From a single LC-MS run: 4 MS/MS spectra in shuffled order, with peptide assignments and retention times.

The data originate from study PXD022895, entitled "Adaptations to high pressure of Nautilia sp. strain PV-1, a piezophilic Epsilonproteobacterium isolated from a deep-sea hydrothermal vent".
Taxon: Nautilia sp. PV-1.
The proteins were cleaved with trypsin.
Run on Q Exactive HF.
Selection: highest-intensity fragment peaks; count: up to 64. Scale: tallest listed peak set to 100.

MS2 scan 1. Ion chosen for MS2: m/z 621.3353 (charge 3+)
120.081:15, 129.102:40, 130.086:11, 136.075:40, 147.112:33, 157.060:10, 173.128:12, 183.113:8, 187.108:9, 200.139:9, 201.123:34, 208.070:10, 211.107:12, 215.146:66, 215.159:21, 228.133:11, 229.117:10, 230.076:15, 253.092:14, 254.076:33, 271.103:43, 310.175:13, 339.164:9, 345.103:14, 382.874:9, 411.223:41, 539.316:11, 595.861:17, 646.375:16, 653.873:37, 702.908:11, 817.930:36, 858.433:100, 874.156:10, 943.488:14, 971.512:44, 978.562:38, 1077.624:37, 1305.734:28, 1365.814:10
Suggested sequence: LNDDVDIVGFKPTVTTK (prob. 99%)
Interpreted peaks:
120.081:15 immonium F, 129.102:40 y(1)-H2O, 130.086:11 y(1)-NH3, 136.075:40 unknown, 147.112:33 y(1), 157.060:10 unknown, 173.128:12 int TV-CO, 183.113:8 int TV-H2O, 187.108:9 unknown, 200.139:9 a(2), 201.123:34 int TV, 208.070:10 unknown, 211.107:12 b(2)-NH3, 215.146:66 unknown, 215.159:21 unknown, 228.133:11 b(2), 229.117:10 int DI, 230.076:15 int ND, 253.092:14 unknown, 254.076:33 unknown, 271.103:43 unknown, 310.175:13 unknown, 339.164:9 unknown, 345.103:14 int NDD, 382.874:9 unknown, 411.223:41 unknown, 539.316:11 y(10) 2+, 595.861:17 y(11) 2+, 646.375:16 y(6), 653.873:37 unknown, 702.908:11 y(13) 2+, 817.930:36 y(15) 2+, 858.433:100 b(16) 2+, 874.156:10 unknown, 943.488:14 unknown, 971.512:44 unknown, 978.562:38 y(9), 1077.624:37 y(10), 1305.734:28 y(12), 1365.814:10 unknown
Eluted at 105.0 min

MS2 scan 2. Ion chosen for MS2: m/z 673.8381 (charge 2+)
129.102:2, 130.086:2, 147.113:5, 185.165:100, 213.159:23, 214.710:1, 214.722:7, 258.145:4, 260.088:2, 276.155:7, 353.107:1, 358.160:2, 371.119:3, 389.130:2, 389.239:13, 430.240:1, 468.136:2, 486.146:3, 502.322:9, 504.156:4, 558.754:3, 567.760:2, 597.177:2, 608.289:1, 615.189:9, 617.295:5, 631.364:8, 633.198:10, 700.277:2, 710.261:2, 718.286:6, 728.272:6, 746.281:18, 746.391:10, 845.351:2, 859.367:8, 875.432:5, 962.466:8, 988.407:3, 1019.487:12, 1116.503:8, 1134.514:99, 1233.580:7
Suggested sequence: IVN(deam)GSEDEIIEK (prob. 99%)
Interpreted peaks:
129.102:2 y(1)-H2O, 130.086:2 y(1)-NH3, 147.113:5 y(1), 185.165:100 a(2), 213.159:23 b(2), 214.710:1 unknown, 214.722:7 unknown, 258.145:4 y(2)-H2O, 260.088:2 int N(deam)GS, 276.155:7 y(2), 353.107:1 unknown, 358.160:2 int DEI, 371.119:3 unknown, 389.130:2 int N(deam)GSE, 389.239:13 y(3), 430.240:1 unknown, 468.136:2 unknown, 486.146:3 unknown, 502.322:9 y(4), 504.156:4 unknown, 558.754:3 y(10)-H2O 2+, 567.760:2 y(10) 2+, 597.177:2 unknown, 608.289:1 y(11)-H2O 2+, 615.189:9 unknown, 617.295:5 y(11) 2+, 631.364:8 y(5), 633.198:10 unknown, 700.277:2 unknown, 710.261:2 unknown, 718.286:6 unknown, 728.272:6 unknown, 746.281:18 unknown, 746.391:10 y(6), 845.351:2 b(8), 859.367:8 unknown, 875.432:5 y(7), 962.466:8 y(8), 988.407:3 unknown, 1019.487:12 y(9), 1116.503:8 y(10)-H2O, 1134.514:99 y(10), 1233.580:7 y(11)
Eluted at 62.1 min

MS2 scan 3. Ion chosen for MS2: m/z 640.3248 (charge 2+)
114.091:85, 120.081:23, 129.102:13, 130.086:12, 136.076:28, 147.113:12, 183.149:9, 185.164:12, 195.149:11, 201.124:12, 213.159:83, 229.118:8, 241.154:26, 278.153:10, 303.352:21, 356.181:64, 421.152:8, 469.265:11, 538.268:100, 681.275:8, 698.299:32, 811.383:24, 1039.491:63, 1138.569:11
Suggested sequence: (ac)-VVDLLC(cam)PYMK (prob. 85%)
Interpreted peaks:
114.091:85 a(1), 120.081:23 unknown, 129.102:13 y(1)-H2O, 130.086:12 y(1)-NH3, 136.076:28 immonium Y, 147.113:12 y(1), 183.149:9 unknown, 185.164:12 unknown, 195.149:11 unknown, 201.124:12 int DL-CO, 213.159:83 a(2), 229.118:8 int DL, 241.154:26 b(2), 278.153:10 y(2), 303.352:21 unknown, 356.181:64 b(3), 421.152:8 int C(cam)PY, 469.265:11 b(4), 538.268:100 y(4), 681.275:8 y(5)-NH3, 698.299:32 y(5), 811.383:24 y(6), 1039.491:63 y(8), 1138.569:11 y(9)
Eluted at 142.9 min

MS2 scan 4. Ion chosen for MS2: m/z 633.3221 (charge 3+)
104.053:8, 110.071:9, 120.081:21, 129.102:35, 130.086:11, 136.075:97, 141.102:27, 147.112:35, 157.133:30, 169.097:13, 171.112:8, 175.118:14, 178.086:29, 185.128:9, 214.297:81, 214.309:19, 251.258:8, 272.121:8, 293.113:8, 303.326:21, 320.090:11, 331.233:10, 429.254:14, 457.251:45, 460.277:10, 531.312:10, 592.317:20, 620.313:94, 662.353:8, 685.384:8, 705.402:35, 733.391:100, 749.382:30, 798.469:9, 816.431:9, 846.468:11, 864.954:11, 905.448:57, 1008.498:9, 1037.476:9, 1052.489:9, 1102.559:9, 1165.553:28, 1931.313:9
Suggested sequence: RGGSVYLN(deam)GM(ox)IAMAEALK (prob. 95%)
Interpreted peaks:
104.053:8 immonium M, 110.071:9 unknown, 120.081:21 unknown, 129.102:35 y(1)-H2O, 130.086:11 y(1)-NH3, 136.075:97 immonium Y, 141.102:27 unknown, 147.112:35 y(1), 157.133:30 int IA-CO, 169.097:13 unknown, 171.112:8 unknown, 175.118:14 unknown, 178.086:29 unknown, 185.128:9 int IA, 214.297:81 unknown, 214.309:19 unknown, 251.258:8 unknown, 272.121:8 int AEA, 293.113:8 unknown, 303.326:21 unknown, 320.090:11 int N(deam)GM(ox), 331.233:10 y(3), 429.254:14 a(5), 457.251:45 b(5), 460.277:10 y(4), 531.312:10 y(5), 592.317:20 a(6), 620.313:94 b(6), 662.353:8 y(6), 685.384:8 unknown, 705.402:35 a(7), 733.391:100 b(7), 749.382:30 unknown, 798.469:9 unknown, 816.431:9 unknown, 846.468:11 y(8), 864.954:11 unknown, 905.448:57 b(9), 1008.498:9 unknown, 1037.476:9 unknown, 1052.489:9 b(10), 1102.559:9 unknown, 1165.553:28 b(11), 1931.313:9 unknown
Eluted at 120.5 min